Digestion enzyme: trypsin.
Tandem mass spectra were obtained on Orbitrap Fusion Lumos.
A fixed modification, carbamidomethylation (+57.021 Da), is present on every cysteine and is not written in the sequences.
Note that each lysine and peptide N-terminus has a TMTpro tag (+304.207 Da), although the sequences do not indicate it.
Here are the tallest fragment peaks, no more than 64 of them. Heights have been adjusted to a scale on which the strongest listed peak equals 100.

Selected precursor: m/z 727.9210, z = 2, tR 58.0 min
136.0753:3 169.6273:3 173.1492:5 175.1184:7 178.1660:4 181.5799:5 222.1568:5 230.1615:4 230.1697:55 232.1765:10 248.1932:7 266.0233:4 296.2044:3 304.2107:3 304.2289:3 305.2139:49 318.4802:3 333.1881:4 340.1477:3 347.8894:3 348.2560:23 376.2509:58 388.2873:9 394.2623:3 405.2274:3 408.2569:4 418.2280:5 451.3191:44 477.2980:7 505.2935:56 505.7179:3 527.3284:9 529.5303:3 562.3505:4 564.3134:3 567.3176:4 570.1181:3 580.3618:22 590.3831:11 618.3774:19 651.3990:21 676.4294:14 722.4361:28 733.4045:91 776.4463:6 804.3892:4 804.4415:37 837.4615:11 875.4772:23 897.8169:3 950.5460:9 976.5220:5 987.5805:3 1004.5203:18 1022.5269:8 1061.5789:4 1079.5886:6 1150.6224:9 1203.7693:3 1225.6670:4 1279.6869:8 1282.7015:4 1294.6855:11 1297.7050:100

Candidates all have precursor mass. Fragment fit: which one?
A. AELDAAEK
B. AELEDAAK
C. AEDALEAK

AELDAAEK, listed as A. Totals of matched b and y ions: 14 for A, 8 for B and 8 for C.

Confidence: firm
Peak annotations: 305.21 intact tag, 348.26 a1, 376.25 b1, 451.32 y1, 477.30 a2, 505.29 b2, 562.35 y2-18, 580.36 y2, 590.38 a3, 618.38 b3, 651.40 y3, 722.44 y4, 733.40 b4, 776.45 a5, 804.44 b5, 837.46 y5, 875.48 b6, 950.55 y6, 976.52 a7, 1004.52 b7, 1061.58 y7-18, 1079.59 y7